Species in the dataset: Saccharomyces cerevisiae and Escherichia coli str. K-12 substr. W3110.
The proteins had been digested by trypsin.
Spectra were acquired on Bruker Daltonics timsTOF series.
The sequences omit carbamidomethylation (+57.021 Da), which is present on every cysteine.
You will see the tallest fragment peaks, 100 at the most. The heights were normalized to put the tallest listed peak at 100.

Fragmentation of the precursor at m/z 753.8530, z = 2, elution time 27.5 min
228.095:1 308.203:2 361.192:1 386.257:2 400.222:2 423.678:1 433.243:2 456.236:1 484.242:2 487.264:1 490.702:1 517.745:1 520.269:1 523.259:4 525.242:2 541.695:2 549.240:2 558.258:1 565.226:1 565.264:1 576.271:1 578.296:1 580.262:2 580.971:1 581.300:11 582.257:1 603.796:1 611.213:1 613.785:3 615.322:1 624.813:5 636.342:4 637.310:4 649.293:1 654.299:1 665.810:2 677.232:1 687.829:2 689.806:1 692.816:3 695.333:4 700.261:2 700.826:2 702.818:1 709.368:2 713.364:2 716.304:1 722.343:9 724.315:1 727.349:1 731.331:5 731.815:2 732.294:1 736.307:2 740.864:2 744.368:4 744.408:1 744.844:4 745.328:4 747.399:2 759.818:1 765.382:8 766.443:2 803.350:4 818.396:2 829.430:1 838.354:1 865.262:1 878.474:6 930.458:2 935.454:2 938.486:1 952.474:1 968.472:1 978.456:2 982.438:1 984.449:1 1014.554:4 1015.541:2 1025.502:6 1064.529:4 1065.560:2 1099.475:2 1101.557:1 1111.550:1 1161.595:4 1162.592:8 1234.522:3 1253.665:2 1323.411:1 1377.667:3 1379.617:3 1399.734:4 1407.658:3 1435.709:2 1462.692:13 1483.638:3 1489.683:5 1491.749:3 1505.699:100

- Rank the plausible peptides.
  EESPGEIELYQGR
Match probability: 0.99

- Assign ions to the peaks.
  y4 (523.259), y10^2+ (581.300), y11^2+ (624.813), y5 (636.342), b7-H2O (724.315), parent-H2O^2+ (744.844), y6 (765.382), y7 (878.474), b9 (984.449), y9 (1064.529), y10 (1161.595), y12 (1377.667)